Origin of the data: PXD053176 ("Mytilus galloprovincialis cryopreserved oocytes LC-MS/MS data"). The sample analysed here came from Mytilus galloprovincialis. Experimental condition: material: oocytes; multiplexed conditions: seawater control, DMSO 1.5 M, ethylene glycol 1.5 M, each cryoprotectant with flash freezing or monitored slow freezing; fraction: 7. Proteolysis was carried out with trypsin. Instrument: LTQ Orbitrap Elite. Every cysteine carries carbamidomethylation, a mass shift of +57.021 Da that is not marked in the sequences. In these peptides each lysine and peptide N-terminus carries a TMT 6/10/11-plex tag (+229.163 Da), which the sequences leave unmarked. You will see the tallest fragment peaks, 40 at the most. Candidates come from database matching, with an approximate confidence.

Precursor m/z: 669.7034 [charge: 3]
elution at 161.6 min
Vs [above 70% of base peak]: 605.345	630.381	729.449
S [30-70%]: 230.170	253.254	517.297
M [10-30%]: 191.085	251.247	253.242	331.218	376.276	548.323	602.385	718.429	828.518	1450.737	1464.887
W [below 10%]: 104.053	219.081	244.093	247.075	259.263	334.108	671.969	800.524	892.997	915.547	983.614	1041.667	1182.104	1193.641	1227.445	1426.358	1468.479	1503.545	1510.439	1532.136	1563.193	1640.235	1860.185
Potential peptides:
* TWIVVSMDQIGGDK, 99%
Modified residues: only the fixed ones | Calculated mass: 2006.0912 Da | Precursor error: -1.4 ppm | Explained intensity: 70% | Backbone bonds with an ion: 10 of 13 | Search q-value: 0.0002 | From protein: Hemicentin (MGAL_10B080493, A0A8B6D6P0) | Protein positions: 1886-1899 | Neutral mass: 2006.088 Da | Order not shown by the fragments: M7-Q9, G12-D13
Ion assignments:
immonium M: 104.05
SM-CO internal: 191.09
SM internal: 219.08
whole tag: 230.17
DQ internal: 244.09
MD internal: 247.08
b1: 331.22
SMD internal: 334.11
y1: 376.28
b2: 517.30
y3: 548.32
a3: 602.39
y4: 605.35
b3: 630.38
y5: 718.43
b4: 729.45
a5: 800.52
b5: 828.52
b6: 915.55